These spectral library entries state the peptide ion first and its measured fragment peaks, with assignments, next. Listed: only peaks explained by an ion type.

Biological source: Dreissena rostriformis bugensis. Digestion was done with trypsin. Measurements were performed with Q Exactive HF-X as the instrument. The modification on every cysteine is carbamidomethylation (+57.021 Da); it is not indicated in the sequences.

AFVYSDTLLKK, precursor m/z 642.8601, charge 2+
- Peak: 120.081 / 179 immonium F
- Peak: 129.102 / 79 y1-18
- Peak: 136.076 / 1000 immonium Y
- Peak: 147.113 / 34 y1
- Peak: 191.118 / 286 a2
- Peak: 219.113 / 367 b2
- Peak: 275.206 / 51 y2
- Peak: 318.181 / 55 b3
- Peak: 388.291 / 39 y3
- Peak: 602.417 / 48 y5
- Peak: 804.482 / 138 y7
- Peak: 967.545 / 195 y8
- Peak: 1066.611 / 78 y9
Posterior probability: 99%

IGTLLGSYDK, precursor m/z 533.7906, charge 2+
- Peak: 129.102 / 995 y1-18
- Peak: 130.086 / 343 y1-17
- Peak: 136.075 / 1000 immonium Y
- Peak: 147.113 / 566 y1
- Peak: 171.113 / 402 b2
- Peak: 254.149 / 505 b3-18
- Peak: 262.138 / 318 y2
- Peak: 569.253 / 934 y5
- Peak: 682.338 / 956 y6
- Peak: 795.422 / 304 y7
- Peak: 896.472 / 296 y8
- Peak: 953.494 / 577 y9
Posterior probability: 99%

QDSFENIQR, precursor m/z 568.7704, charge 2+
- Peak: 101.071 / 312 a1
- Peak: 120.081 / 972 immonium F
- Peak: 175.119 / 1000 y1
- Peak: 303.177 / 222 y2
- Peak: 530.305 / 301 y4
- Peak: 559.769 / 349 p-18(2+)
- Peak: 560.263 / 273 p-17(2+)
- Peak: 659.350 / 460 y5
- Peak: 806.405 / 299 y6
- Peak: 893.455 / 310 y7
Posterior probability: 99%

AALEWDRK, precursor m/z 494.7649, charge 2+
- Peak: 115.087 / 146 a2
- Peak: 129.102 / 1000 y1-18
- Peak: 130.087 / 117 y1-17
- Peak: 143.082 / 103 b2
- Peak: 147.113 / 179 y1
- Peak: 303.214 / 113 y2
- Peak: 423.727 / 105 y6(2+)
- Peak: 604.319 / 347 y4
- Peak: 733.362 / 352 y5
- Peak: 846.445 / 137 y6
Posterior probability: 98%